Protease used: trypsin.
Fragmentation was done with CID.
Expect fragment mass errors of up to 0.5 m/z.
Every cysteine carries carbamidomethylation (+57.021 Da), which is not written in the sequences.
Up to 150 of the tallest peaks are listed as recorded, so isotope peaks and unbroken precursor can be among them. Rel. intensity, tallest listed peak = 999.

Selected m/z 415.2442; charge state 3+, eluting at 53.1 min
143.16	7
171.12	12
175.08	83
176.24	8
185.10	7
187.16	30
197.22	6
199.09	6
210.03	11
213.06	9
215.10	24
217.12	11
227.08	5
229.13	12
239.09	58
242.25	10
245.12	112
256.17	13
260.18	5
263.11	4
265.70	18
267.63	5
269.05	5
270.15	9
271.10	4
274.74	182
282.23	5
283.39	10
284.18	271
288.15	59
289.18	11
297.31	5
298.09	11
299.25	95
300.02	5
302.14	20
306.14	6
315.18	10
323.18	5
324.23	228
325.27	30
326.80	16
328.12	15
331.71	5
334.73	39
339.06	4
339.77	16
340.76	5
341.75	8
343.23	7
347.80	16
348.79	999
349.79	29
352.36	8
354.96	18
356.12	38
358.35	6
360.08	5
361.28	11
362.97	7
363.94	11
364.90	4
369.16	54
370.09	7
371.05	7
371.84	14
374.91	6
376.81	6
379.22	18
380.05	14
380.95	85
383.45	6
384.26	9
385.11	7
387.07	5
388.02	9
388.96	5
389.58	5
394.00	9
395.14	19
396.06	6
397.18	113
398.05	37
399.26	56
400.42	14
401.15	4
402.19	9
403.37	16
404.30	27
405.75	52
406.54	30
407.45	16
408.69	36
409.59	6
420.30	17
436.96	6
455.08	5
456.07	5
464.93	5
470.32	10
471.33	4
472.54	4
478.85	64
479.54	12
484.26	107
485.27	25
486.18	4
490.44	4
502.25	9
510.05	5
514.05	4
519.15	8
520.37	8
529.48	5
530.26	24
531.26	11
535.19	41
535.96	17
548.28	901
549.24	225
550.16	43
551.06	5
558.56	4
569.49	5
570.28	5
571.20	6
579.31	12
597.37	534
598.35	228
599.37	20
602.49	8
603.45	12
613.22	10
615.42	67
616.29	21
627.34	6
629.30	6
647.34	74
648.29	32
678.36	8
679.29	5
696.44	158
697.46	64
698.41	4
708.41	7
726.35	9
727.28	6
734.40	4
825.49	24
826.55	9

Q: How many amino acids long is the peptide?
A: 10 residues.

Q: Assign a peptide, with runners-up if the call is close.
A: RVVELVEMLR, almost certain, 99%

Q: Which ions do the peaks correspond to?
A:
175.08 → y1
239.09 → b2-17
274.74 → y4^2+
288.15 → y2
299.25 → b5^2+
324.23 → y5^2+
348.79 → b6^2+
380.95 → y6^2+
478.85 → b8^2+
484.26 → b4
485.27 → b4 iso1
530.26 → y4-18
531.26 → y4-18 iso1
548.28 → y4
549.24 → y4 iso1
597.37 → b5
598.35 → b5 iso1
647.34 → y5
648.29 → y5 iso1
696.44 → b6
697.46 → b6 iso1
825.49 → b7
826.55 → b7 iso1

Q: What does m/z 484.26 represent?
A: The signal at m/z 484.26 corresponds to b4, namely the first 4 residues (RVVE), charge 1+.

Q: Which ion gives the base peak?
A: That's b6^2+ at m/z 348.79, in other words the first 6 residues (RVVELV), charge 2+.

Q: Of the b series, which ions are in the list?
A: b4, b5, b6, b7 and b8.

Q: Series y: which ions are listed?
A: y1, y2, y4, y5 and y6.